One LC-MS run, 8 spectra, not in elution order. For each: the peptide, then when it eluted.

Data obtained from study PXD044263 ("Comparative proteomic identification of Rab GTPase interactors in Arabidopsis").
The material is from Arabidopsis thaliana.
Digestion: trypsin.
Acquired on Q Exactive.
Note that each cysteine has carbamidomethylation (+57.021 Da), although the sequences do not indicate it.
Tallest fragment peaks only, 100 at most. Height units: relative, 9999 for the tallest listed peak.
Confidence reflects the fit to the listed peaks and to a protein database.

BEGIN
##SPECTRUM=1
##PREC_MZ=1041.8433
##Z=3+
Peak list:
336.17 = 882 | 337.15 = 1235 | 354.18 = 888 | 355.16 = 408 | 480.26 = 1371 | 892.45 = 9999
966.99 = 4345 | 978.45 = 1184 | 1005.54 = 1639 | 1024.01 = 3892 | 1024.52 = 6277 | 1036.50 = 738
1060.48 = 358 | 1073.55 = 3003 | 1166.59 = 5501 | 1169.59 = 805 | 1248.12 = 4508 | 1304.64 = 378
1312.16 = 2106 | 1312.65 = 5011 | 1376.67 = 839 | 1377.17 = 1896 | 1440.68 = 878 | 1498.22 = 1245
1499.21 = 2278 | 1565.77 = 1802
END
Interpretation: KDQEQYWVNPNRPYHYIPVSEFASR [0.99]
Assigned peaks:
354.18,b3-18
355.16,b3-17
480.26,y4
892.45,y8
966.99,y16^2
978.45,b7
1005.54,y9
1024.01,y17^2
1024.52,y17^2+i
1060.48,b8-17
1073.55,y18^2
1166.59,y19^2
1248.12,y20^2
1312.16,y21^2
1376.67,y22^2
1377.17,y22^2+i
1440.68,y23^2
1498.22,y24^2
1565.77,y13
Retention time: 61.1 min

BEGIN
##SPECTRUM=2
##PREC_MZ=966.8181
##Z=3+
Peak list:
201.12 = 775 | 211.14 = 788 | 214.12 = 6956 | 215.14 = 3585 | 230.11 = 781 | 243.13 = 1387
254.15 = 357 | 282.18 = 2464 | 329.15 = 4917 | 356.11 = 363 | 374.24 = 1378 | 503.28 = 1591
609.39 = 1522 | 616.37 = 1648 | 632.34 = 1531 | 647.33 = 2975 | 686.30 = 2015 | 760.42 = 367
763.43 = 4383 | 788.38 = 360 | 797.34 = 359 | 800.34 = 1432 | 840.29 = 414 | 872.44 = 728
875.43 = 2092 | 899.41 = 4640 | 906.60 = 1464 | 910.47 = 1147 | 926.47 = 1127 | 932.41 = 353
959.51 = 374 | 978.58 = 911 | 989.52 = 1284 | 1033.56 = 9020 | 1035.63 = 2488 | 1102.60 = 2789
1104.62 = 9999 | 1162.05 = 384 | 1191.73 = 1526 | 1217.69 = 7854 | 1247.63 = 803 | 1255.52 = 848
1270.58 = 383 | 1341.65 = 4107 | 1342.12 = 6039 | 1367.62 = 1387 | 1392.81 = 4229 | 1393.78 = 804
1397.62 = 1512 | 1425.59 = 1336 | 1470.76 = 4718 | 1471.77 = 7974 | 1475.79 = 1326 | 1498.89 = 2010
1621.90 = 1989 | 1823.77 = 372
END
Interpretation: NVDVEENVEDEQPAIIAGNVFLENLK [0.99]
Assigned peaks:
214.12,b2
215.14,internal-LE-28
243.13,internal-LE
282.18,internal-PAI
329.15,b3
374.24,y3
503.28,y4
616.37,y5
686.30,b6
763.43,y6
800.34,b7
899.41,b8
959.51,y8-17
1033.56,y9
1104.62,y10
1217.69,y11
Retention time: 93.0 min

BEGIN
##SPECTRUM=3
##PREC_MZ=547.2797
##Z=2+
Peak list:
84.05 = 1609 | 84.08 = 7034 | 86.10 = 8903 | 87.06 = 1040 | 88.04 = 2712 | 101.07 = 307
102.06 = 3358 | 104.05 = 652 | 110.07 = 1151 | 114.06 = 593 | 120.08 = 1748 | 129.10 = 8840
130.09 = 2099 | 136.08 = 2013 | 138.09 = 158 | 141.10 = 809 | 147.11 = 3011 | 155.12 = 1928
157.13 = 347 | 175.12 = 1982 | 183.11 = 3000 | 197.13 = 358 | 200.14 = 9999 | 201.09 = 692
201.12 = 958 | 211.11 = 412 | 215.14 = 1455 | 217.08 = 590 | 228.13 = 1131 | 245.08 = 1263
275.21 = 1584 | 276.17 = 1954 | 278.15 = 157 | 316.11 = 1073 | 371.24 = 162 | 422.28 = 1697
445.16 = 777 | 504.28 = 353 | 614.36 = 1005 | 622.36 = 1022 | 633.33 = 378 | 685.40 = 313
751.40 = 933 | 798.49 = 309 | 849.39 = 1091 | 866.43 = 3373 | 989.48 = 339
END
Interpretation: NLDEAEFKK [0.99]
Assigned peaks:
84.05,Imm-E-18
84.08,Imm-K-17
86.10,Imm-L/I
87.06,a1
88.04,Imm-D
102.06,Imm-E
120.08,Imm-F
129.10,y1-18
130.09,y1-17
147.11,y1
200.14,a2
201.09,internal-EA
211.11,b2-17
217.08,internal-DE-28
228.13,b2
245.08,internal-DE
275.21,y2
276.17,internal-FK
316.11,internal-DEA
422.28,y3
445.16,internal-DEAE
622.36,y5
751.40,y6
849.39,y7-17
866.43,y7
Retention time: 31.2 min

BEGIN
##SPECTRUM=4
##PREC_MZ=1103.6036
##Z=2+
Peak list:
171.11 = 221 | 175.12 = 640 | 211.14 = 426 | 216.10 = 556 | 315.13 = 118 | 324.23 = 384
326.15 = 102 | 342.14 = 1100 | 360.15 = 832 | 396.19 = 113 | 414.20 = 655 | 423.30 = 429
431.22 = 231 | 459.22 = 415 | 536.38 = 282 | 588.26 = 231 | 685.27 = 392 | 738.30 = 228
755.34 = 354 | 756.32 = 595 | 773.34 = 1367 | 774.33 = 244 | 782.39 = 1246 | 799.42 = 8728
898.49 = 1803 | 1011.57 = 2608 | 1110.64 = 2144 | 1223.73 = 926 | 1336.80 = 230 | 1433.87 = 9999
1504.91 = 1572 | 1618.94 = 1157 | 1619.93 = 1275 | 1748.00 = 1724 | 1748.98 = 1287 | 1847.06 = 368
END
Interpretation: SGSQVENAPLLVLVPNNWLR [0.99]
Assigned peaks:
175.12,y1
211.14,internal-PL
216.10,internal-SQ
315.13,internal-ENA
324.23,internal-PLL
326.15,internal-PNN
342.14,b4-18
360.15,b4
414.20,internal-VENA
423.30,internal-PLLV
459.22,b5
536.38,internal-PLLVL
588.26,b6
685.27,b7-17
755.34,b8-18
756.32,b8-17
773.34,b8
782.39,y6-17
799.42,y6
898.49,y7
1011.57,y8
1110.64,y9
1223.73,y10
1336.80,y11
1433.87,y12
1504.91,y13
1618.94,y14
1619.93,y14+i
1748.00,y15
1847.06,y16
Retention time: 95.0 min

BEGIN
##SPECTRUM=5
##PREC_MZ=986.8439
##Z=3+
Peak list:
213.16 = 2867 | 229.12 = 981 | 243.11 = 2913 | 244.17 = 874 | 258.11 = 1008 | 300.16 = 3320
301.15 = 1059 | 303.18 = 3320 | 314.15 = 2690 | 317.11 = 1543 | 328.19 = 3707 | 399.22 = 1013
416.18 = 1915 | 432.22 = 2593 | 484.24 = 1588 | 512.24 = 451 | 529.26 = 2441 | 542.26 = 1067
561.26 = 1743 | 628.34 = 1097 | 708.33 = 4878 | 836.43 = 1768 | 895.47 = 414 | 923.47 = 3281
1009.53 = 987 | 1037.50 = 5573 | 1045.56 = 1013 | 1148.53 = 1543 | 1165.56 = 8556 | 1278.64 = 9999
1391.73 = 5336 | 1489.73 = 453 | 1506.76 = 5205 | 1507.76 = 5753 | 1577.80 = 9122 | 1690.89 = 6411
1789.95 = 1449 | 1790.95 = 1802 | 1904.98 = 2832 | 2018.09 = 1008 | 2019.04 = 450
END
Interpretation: VLDSNVNQALDVLADILQNSKFEEQR [0.99]
Assigned peaks:
213.16,b2
229.12,internal-LD
243.11,internal-NQ
258.11,internal-EQ
300.16,internal-ALD
301.15,internal-SNV
303.18,y2
314.15,internal-NQA
317.11,internal-DSN
328.19,b3
399.22,internal-ALDV
416.18,internal-DSNV
432.22,y3
512.24,b5-17
529.26,b5
561.26,y4
628.34,b6
708.33,y5
836.43,y6
895.47,y15^2
923.47,y7
1009.53,y17^2
1037.50,y8
1148.53,y9-17
1165.56,y9
1278.64,y10
1391.73,y11
1489.73,y12-17
1506.76,y12
1507.76,y12+i
1577.80,y13
1690.89,y14
1789.95,y15
1790.95,y15+i
1904.98,y16
2018.09,y17
2019.04,b19-17
Retention time: 98.9 min

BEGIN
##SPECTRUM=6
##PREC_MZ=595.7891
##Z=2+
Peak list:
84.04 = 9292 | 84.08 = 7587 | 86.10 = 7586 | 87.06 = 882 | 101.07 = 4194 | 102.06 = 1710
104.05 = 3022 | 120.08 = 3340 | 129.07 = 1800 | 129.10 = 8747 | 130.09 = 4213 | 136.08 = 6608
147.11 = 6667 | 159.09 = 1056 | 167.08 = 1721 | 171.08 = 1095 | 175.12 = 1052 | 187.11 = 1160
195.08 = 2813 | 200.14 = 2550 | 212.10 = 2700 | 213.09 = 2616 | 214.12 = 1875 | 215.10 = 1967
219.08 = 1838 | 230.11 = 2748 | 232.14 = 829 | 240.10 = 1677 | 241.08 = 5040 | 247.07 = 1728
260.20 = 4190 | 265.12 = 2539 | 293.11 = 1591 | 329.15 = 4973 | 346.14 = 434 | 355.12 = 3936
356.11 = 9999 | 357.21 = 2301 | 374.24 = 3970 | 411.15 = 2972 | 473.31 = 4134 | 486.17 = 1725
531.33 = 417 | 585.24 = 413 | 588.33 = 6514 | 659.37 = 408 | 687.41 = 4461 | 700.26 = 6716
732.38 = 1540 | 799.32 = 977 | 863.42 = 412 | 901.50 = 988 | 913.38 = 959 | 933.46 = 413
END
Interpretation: QEDMVDVNLK [0.99]
Assigned peaks:
84.04,Imm-E-18
84.08,Imm-K-17
86.10,Imm-L/I
87.06,Imm-N
101.07,a1
102.06,Imm-E
104.05,Imm-M
129.10,y1-18
130.09,y1-17
147.11,y1
187.11,internal-VD-28
214.12,internal-VN
215.10,internal-VD
219.08,internal-DM-28
230.11,a2
240.10,b2-18
241.08,b2-17
247.07,internal-DM
260.20,y2
329.15,internal-DVN
346.14,internal-DMV
355.12,b3-18
356.11,b3-17
357.21,y3-17
374.24,y3
473.31,y4
486.17,b4-18
585.24,b5-18
588.33,y5
687.41,y6
700.26,b6-18
799.32,b7-18
913.38,b8-18
933.46,y8
Retention time: 47.6 min

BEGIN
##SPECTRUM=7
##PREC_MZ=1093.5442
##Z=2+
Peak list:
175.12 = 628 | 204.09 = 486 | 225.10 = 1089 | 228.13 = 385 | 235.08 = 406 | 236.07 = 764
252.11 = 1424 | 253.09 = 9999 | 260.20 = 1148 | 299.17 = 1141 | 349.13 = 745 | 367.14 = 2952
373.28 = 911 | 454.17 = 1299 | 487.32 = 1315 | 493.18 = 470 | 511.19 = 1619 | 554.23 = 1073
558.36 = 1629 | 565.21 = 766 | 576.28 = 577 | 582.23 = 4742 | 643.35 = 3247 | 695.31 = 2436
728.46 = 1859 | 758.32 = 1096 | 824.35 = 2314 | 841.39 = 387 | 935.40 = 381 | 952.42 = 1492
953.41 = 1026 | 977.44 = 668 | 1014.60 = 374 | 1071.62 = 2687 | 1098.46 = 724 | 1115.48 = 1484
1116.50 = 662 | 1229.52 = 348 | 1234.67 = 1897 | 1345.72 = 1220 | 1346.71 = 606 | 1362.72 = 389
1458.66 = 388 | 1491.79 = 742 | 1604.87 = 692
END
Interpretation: DHNSGALEQYGGTQGLANLLK [0.99]
Assigned peaks:
225.10,a2
228.13,internal-NL
235.08,b2-18
252.11,internal-HN
253.09,b2
260.20,y2
299.17,internal-QGL
349.13,b3-18
367.14,b3
373.28,y3
454.17,b4
487.32,y4
493.18,b5-18
511.19,b5
554.23,a6
558.36,y5
565.21,b6-17
582.23,b6
695.31,b7
728.46,y7
758.32,b15^2
824.35,b8
841.39,b17-18^2
952.42,b9
1014.60,y10
1071.62,y11
1098.46,b10-17
1115.48,b10
1229.52,b12
1234.67,y12
1345.72,y13-17
1362.72,y13
1491.79,y14
1604.87,y15
Retention time: 69.8 min

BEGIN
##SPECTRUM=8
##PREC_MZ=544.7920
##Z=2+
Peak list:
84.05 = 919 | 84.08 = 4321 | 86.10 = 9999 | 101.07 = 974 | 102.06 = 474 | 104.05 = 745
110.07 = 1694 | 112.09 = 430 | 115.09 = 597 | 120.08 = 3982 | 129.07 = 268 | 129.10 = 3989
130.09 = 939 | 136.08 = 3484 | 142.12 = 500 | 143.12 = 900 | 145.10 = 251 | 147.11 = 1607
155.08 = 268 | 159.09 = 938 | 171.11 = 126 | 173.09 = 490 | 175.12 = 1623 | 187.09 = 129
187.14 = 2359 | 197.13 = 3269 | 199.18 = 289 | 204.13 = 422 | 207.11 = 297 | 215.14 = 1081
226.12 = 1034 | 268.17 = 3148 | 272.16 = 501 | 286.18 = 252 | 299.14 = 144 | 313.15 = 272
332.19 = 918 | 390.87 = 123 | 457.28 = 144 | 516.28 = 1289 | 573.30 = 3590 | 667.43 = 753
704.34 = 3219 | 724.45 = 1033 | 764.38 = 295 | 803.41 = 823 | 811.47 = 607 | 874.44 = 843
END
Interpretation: ITAVMGPSGAGK [0.99]
Assigned peaks:
84.08,Imm-K-17
86.10,Imm-L/I
101.07,internal-GA-28
104.05,Imm-M
129.07,internal-GA
129.10,y1-18
130.09,y1-17
143.12,internal-AV-28
145.10,internal-TA-28
147.11,y1
155.08,internal-GP
171.11,internal-AV
173.09,internal-TA
187.14,a2
197.13,b2-18
204.13,y2
215.14,b2
268.17,b3-18
272.16,internal-TAV
286.18,b3
313.15,internal-PSGA
332.19,y4
516.28,b5
573.30,b6
704.34,y8
803.41,y9
874.44,y10
Retention time: 35.3 min